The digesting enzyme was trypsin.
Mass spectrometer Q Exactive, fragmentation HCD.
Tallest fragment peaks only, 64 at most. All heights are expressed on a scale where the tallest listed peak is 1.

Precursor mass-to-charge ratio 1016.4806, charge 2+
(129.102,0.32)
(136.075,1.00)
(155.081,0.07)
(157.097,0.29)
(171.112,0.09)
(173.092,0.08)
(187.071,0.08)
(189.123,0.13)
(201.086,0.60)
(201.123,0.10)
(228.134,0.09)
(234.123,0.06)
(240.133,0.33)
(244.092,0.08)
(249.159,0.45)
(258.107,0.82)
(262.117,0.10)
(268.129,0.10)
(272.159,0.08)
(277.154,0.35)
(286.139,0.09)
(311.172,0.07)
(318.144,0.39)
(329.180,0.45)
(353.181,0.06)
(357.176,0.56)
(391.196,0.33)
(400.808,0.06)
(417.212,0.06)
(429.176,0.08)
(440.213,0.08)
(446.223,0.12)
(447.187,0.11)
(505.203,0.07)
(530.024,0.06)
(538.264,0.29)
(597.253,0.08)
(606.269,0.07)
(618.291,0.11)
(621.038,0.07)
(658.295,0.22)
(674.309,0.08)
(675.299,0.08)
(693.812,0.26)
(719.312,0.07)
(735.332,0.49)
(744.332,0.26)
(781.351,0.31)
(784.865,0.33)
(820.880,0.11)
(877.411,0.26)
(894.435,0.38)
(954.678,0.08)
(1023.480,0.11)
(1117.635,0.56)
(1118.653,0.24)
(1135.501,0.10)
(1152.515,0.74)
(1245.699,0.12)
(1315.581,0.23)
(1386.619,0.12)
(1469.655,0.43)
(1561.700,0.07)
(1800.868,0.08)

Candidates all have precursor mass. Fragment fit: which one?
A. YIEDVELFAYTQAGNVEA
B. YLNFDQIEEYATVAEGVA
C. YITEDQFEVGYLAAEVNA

B = YLNFDQIEEYATVAEGVA.

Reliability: secure, 99%
Matched peaks: int(GV-CO) 129.102, immonium Y 136.075, int(AT-H2O) 155.081, int(GV) 157.097, y2-H2O+ 171.112, int(AT) 173.092, int(EG) 187.071, y2+ 189.123, int(AE) 201.086, int(TV) 201.123, y3-H2O+ 228.134, int(NF-CO) 234.123, int(DQ) 244.092, a2+ 249.159, int(AEG) 258.107, int(NF) 262.117, int(EGV-H2O) 268.129, int(ATV) 272.159, b2+ 277.154, int(EGV) 286.139, y4-H2O+ 357.176, b3+ 391.196, y5+ 446.223, int(NFDQ) 505.203, b4+ 538.264, b6+ 781.351, b7-NH3+ 877.411, b7+ 894.435, b8+ 1023.480, b9-NH3+ 1135.501, b9+ 1152.515, b10+ 1315.581, b11+ 1386.619, b12-H2O+ 1469.655